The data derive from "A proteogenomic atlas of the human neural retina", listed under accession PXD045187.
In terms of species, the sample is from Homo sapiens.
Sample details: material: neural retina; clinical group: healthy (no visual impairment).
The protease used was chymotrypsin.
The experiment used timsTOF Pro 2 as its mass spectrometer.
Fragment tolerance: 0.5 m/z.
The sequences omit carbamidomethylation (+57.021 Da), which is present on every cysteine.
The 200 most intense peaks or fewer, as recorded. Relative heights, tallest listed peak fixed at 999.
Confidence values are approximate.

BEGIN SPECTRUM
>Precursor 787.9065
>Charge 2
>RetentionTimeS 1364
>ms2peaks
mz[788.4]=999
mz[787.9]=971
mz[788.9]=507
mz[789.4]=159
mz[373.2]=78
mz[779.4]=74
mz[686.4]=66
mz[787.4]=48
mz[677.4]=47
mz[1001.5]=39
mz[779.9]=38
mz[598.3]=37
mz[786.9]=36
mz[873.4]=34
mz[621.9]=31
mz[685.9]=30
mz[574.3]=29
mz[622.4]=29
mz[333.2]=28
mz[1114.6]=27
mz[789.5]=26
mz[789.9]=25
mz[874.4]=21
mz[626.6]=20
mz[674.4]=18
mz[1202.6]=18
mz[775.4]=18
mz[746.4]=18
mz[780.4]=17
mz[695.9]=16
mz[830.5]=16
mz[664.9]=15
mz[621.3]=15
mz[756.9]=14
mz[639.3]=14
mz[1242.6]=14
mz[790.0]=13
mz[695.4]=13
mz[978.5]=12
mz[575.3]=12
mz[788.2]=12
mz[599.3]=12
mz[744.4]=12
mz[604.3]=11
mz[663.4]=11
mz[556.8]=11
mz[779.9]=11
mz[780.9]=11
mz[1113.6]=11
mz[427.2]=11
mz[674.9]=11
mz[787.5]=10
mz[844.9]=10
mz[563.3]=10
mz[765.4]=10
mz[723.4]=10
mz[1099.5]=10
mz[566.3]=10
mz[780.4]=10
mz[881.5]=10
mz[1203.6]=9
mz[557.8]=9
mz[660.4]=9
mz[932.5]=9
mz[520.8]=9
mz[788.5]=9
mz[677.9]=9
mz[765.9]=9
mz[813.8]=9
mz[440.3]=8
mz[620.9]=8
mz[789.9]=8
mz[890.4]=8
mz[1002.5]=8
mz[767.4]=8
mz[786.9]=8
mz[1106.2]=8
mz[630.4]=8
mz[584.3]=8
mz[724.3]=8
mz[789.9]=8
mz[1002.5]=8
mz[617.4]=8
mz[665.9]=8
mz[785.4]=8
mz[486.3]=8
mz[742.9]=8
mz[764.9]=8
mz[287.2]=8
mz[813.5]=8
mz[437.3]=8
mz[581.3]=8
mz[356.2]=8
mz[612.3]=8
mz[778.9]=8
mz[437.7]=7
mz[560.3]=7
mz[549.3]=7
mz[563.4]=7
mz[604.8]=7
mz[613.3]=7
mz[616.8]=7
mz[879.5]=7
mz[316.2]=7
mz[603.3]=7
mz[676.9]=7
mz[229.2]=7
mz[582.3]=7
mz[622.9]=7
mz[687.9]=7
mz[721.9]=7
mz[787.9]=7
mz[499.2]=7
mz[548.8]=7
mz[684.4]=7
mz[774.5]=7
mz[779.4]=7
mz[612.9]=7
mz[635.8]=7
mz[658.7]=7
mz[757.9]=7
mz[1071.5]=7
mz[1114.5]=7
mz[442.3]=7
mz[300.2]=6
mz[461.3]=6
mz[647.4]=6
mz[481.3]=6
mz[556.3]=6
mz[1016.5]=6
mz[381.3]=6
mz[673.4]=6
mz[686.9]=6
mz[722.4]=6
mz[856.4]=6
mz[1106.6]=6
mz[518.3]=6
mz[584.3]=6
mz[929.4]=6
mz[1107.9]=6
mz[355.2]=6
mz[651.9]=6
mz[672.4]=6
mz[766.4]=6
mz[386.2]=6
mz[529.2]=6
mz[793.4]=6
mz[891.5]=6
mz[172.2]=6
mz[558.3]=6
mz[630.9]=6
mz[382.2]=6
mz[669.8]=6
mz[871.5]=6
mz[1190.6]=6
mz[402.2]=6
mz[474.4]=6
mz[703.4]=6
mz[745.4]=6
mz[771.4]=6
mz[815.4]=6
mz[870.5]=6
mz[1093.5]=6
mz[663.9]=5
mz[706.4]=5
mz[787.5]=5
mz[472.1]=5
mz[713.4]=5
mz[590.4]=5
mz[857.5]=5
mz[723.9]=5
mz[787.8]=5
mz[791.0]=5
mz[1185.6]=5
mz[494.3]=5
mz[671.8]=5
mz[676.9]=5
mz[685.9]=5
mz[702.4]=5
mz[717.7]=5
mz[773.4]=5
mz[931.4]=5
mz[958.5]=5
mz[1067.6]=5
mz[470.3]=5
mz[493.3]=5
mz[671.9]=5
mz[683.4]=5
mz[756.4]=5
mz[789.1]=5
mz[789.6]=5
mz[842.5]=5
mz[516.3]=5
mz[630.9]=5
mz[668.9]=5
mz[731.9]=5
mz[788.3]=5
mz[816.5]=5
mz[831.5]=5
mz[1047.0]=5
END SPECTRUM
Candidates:
1. TRDPQFQKLQQW, probability 99%
Modified residues: none
Chemical formula: C71H107N21O20
Mass error: -1.1 ppm
Bonds covered: 9 of 11
From protein: Glucose-6-phosphate isomerase (GPI, P06744)
Precursor neutral mass: 1573.798 Da
Order not fixed by the main ion series: T1-D3
What each peak is:
- y2-NH3, 316.2
- y2, 333.2
- b3-H2O, 355.2
- b3-NH3, 356.2
- b3, 373.2
- a4, 442.3
- y3, 461.3
- b4, 470.3
- y4-H2O, 556.3
- y4, 574.3
- y4 13C, 575.3
- b5-NH3, 581.3
- b5, 598.3
- b5 13C, 599.3
- b10 2+, 621.9
- y5-H2O, 684.4
- b11 2+, 685.9
- y5, 702.4
- b6, 745.4
- precursor-H2O 2+, 778.9
- y6-NH3, 813.5
- y6, 830.5
- y6 13C, 831.5
- b7-NH3, 856.4
- b7, 873.4
- b7 13C, 874.4
- b8, 1001.5
- b8 13C, 1002.5
- b9, 1114.6
- y9-NH3, 1185.6
- y9, 1202.6
- y9 13C, 1203.6
- b10, 1242.6